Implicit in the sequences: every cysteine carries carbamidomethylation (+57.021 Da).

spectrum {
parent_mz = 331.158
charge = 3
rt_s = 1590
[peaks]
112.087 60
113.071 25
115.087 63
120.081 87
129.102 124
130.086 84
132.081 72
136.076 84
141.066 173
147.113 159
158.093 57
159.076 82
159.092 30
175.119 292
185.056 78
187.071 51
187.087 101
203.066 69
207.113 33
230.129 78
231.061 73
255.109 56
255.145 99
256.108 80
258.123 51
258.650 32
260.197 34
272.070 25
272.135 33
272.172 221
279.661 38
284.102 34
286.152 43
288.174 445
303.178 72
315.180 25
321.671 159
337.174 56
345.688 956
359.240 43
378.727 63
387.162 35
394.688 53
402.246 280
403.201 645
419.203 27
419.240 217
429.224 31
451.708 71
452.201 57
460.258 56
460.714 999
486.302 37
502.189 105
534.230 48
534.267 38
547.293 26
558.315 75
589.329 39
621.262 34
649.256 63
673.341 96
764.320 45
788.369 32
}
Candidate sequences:
1. ADDDRFPR, probability 99%
Formula: C41H62N14O15
Organism: Homo sapiens
Neutral mass: 990.452 Da
Assignments:
460.714: y(7)(2+)
345.688: y(5)(2+)
403.201: y(6)(2+)
288.174: y(4)(2+)
175.119: y(1)
272.172: y(2)
419.240: y(3)
502.189: internal DDDR
255.145: y(2)-NH3
673.341: y(5)-NH3
120.081: imm(F)
159.076: a(2)
558.315: y(4)-NH3
231.061: internal DD
451.708: y(7)-H2O(2+)
203.066: internal DD-CO
112.087: imm(R-NH3)
158.093: y(1)-NH3
452.201: y(7)-NH3(2+)
337.174: y(5)-NH3(2+)
394.688: y(6)-NH3(2+)
187.071: b(2)
534.230: internal DDRF
279.661: y(4)-NH3(2+)
387.162: internal DDR
272.135: internal DR
788.369: y(6)-NH3
419.203: internal DRF

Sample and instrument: Organism: Homo sapiens. Sample conditions: clinical group: histologically normal; time: adult; material: natural killer cells; extract: SDS-PAGE gel protein fractionation; method: gel fractionation, LTQ Orbitrap Elite; fraction: 05. Enzyme used for proteolysis: trypsin. Fragmentation was carried out by HCD.